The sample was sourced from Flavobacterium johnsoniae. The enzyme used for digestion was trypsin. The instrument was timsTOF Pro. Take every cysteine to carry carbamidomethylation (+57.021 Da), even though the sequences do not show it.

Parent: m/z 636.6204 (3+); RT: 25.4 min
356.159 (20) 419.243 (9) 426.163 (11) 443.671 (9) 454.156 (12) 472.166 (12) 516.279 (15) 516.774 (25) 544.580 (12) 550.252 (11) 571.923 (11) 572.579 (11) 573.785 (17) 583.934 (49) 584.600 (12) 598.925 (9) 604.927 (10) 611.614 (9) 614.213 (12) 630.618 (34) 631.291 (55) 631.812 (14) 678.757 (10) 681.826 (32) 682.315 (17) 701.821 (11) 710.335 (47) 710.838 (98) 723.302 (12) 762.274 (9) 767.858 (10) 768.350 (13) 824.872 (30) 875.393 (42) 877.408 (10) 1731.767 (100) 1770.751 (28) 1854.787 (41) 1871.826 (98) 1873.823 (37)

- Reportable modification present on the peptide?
  No, none to report.

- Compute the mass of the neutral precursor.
  Subtract 1.00728 from the m/z and multiply the result by 3: 1906.839 Da.

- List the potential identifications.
  GTTNDGTDDNQDRVPFR
Confidence: 0.99

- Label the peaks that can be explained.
  - y3 +PFR, 419.243
- y8^2, 516.279
- y9^2 +D, 573.785
- y10^2 +D, 631.291
- y11^2 +T, 681.826
- y12^2 +G, 710.335
- y13^2 +D, 767.858
- y14^2 +N, 824.872
- y14^3, 550.252
- y15^2 +T, 875.393
- y15^3, 583.934
- y12-NH3^2, 701.821
- y15-H2O, 1731.767
- b4-H2O, 356.159
- b5-NH3, 472.166
- precursor-H2O^3, 630.618